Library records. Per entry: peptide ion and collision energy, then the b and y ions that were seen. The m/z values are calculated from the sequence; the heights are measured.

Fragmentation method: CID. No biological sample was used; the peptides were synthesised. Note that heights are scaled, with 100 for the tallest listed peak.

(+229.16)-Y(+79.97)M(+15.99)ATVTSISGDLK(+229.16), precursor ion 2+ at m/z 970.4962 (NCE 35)
• 376.276;23 "y1"
• 473.200;11 "b1"
• 489.360;100 "y2"
• 604.387;5 "y3"
• 620.235;4 "b2"
• 661.408;17 "y4"
• 691.272;6 "b3"
• 748.440;43 "y5"
• 792.320;3 "b4"
• 861.524;17 "y6"
• 891.388;16 "b5"
• 948.556;38 "y7"
• 992.436;3 "b6"
• 1049.604;49 "y8"
• 1079.468;2 "b7"
• 1148.672;16 "y9"
• 1192.552;3 "b8"
• 1249.720;13 "y10"
• 1279.584;2 "b9"
• 1320.757;8 "y11"
• 1336.606;2 "b10"
• 1451.633;51 "b11"
• 1467.793;5 "y12"
• 1564.717;11 "b12"

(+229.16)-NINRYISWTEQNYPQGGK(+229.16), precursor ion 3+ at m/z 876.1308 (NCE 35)
• 344.213;4 "b1"
• 358.219;7 "y5++"
• 364.224;3 "b4++"
• 376.276;22 "y1"
• 433.297;5 "y2"
• 439.750;3 "y6++"
• 445.756;2 "b5++"
• 457.297;2 "b2"
• 490.319;19 "y3"
• 502.298;2 "b6++"
• 545.814;4 "b7++"
• 560.801;1 "y8++"
• 571.340;3 "b3"
• 618.377;7 "y4"
• 625.322;4 "y9++"
• 638.854;6 "b8++"
• 675.846;4 "y10++"
• 689.377;9 "b9++"
• 715.430;100 "y5"
• 727.441;3 "b4"
• 753.899;26 "b10++"
• 768.886;2 "y11++"
• 812.402;18 "y12++"
• 817.928;38 "b11++"
• 868.944;1 "y13++"
• 878.493;2 "y6"
• 890.505;3 "b5"
• 950.476;1 "y14++"
• 956.481;77 "b13++"
• 992.536;9 "y7"
• 1003.589;12 "b6"
• 1005.008;8 "b14++"
• 1028.526;2 "y15++"
• 1069.037;6 "b15++"
• 1085.548;4 "y16++"
• 1090.621;7 "b7"
• 1097.548;3 "b16++"
• 1120.595;7 "y8"
• 1126.058;2 "b17++"
• 1142.090;3 "y17++"
• 1249.637;7 "y9"
• 1276.700;5 "b8"
• 1350.685;2 "y10"
• 1377.748;8 "b9"
• 1506.790;4 "b10"
• 1634.849;1 "b11"
• 1748.892;1 "b12"
• 1911.955;4 "b13"

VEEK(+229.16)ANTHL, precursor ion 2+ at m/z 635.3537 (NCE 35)
• 269.161;10 "y2"
• 370.208;5 "y3"
• 456.777;14 "y6++"
• 484.251;4 "y4"
• 501.277;4 "b7++"
• 521.298;26 "y7++"
• 569.806;100 "b8++"
• 585.819;8 "y8++"
• 715.419;6 "b4"
• 786.456;11 "b5"
• 900.499;16 "b6"
• 1001.547;30 "b7"
• 1041.589;2 "y7"

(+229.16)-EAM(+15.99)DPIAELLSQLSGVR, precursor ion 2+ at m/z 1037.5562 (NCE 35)
• 331.209;3 "y3"
• 359.213;7 "b1"
• 418.241;2 "y4"
• 430.250;6 "b2"
• 531.325;3 "y5"
• 577.285;2 "b3"
• 643.377;2 "y12++"
• 659.383;2 "y6"
• 691.904;3 "y13++"
• 692.312;37 "b4"
• 746.416;7 "y7"
• 859.500;4 "y8"
• 902.449;7 "b6"
• 972.584;10 "y9"
• 973.486;6 "b7"
• 1101.626;5 "y10"
• 1102.529;6 "b8"
• 1172.663;7 "y11"
• 1215.613;3 "b9"
• 1285.747;1 "y12"
• 1328.697;3 "b10"
• 1382.800;100 "y13"
• 1415.729;1 "b11"
• 1497.827;6 "y14"
• 1644.863;2 "y15"
• 1656.872;1 "b13"
• 1715.900;3 "y16"
• 1899.994;2 "b16"